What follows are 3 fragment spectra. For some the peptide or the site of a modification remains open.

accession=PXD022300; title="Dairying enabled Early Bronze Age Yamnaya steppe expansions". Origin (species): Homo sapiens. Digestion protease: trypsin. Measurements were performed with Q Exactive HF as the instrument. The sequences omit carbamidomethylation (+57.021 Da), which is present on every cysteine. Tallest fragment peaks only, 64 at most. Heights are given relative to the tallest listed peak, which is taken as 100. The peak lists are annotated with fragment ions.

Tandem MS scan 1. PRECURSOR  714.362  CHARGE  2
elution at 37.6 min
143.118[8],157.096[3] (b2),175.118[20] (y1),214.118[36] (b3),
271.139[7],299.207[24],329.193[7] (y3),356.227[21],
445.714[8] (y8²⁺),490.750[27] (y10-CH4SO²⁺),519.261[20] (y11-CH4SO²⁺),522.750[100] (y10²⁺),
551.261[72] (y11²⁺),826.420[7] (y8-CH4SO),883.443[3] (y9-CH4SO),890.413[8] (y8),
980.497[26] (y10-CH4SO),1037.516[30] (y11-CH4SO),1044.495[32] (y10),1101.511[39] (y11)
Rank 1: GVGLGPGPM[Oxidation]GLM[Oxidation]GPR
Posterior probability: 35%
Competing matches: GVGLGPGP[Oxidation]M[Oxidation]GLMGPR [15%]; GVGLGPGP[Oxidation]MGLM[Oxidation]GPR [10%]
The peaks do not settle the modification site.

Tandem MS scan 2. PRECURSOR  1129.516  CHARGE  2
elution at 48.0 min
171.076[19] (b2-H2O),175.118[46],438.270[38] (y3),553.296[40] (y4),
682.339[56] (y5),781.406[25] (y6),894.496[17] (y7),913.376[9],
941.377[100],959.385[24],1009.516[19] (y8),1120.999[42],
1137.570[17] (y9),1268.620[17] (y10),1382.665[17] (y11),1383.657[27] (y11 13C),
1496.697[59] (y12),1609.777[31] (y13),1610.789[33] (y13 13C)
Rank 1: TSQN[Deamidated]SELNNMQDLVEDYKK with an M+1 precursor
Posterior probability: 65%
Competing matches: TSQ[Deamidated]NSELNNMQDLVEDYKK with an M+1 precursor [20%]; TSQ[Deamidated]N[Deamidated]SELNNMQDLVEDYKK [5%]
A deamidated peptide is hard to tell from a heavier isotope of the unmodified one.
Organism: Homo sapiens

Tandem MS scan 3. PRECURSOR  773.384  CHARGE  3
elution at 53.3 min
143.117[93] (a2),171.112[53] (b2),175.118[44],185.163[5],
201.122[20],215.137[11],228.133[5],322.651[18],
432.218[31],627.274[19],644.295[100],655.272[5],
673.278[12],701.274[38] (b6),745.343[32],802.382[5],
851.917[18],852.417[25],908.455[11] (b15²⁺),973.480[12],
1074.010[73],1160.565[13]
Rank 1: GLDHDYSRYHLTIEDLKN[Deamidated]K
Posterior probability: 40%
Competing matches: none in contention